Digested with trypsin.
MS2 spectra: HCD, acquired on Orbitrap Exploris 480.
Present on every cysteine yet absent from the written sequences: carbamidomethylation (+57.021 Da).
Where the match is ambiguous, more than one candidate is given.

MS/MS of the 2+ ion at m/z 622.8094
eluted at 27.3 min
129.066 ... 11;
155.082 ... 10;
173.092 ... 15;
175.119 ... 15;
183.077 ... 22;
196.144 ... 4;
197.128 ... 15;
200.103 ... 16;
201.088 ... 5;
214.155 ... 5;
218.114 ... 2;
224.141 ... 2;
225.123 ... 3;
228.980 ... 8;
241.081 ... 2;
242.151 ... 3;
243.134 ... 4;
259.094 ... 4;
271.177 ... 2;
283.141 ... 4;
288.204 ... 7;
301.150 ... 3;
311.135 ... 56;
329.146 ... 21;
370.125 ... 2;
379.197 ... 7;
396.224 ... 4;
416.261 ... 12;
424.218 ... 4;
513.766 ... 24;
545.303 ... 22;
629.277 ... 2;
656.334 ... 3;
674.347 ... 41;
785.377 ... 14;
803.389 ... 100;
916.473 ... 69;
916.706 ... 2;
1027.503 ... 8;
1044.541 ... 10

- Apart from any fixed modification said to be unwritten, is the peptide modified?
  Modifications to report: none.

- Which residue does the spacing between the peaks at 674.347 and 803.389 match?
  The residue mass of glutamate (E) is 129.043, which matches the gap of 129.042.

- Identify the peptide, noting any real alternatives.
  EAQIEEEQIR, almost certain

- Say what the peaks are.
  - 173.092: a2+
- 175.119: y1+
- 183.077: b2-H2O+
- 200.103: internal AQ
- 201.088: b2+
- 214.155: internal QI-CO
- 225.123: internal IE-H2O
- 241.081: internal EE-H2O
- 242.151: internal QI
- 243.134: internal IE
- 259.094: internal EE
- 271.177: y2-NH3+
- 288.204: y2+
- 301.150: a3+
- 311.135: b3-H2O+
- 329.146: b3+
- 416.261: y3+
- 424.218: b4-H2O+
- 513.766: y8-H2O++
- 545.303: y4+
- 656.334: y5-H2O+
- 674.347: y5+
- 785.377: y6-H2O+
- 803.389: y6+
- 916.473: y7+
- 1027.503: y8-NH3+
- 1044.541: y8+

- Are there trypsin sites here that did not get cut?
  Zero missed sites.

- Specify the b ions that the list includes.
  b2 and b3.

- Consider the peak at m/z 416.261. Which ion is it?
  m/z 416.261 = y3+; the last 3 residues (QIR), charge 1+.

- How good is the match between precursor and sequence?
  That is an error of -0.2 ppm, since the calculated m/z is 622.8095.